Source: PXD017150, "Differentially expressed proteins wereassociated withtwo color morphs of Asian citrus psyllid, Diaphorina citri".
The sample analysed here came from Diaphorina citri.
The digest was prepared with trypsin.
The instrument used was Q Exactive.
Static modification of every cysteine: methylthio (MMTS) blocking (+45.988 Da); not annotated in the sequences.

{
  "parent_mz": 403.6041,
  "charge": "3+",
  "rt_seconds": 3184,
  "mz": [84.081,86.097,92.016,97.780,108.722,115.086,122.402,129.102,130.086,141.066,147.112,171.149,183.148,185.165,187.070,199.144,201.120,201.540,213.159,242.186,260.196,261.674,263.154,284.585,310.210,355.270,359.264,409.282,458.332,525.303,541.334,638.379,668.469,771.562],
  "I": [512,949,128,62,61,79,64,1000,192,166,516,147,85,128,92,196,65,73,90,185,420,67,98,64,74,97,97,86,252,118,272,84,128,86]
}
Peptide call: ADIKLPIVVLK
ID confidence: very high, 99%
Molecular formula: C58H105N13O14 | Precursor mass error: +0.1 ppm | Backbone bonds with an ion: 7 of 10
Peak assignments:
imm K-NH3: 84.081
imm L/I: 86.097
y1-H2O: 129.102
y1-NH3: 130.086
y1: 147.112
internal-VV-CO: 171.149
internal-IV-CO: 185.165
b2: 187.070
internal-VV: 199.144
internal-IV: 213.159
y2-H2O: 242.186
y2: 260.196
internal-PIV: 310.210
internal-IKL: 355.270
y3: 359.264
internal-PIVV: 409.282
y4: 458.332
b5: 541.334
b6: 638.379
y6: 668.469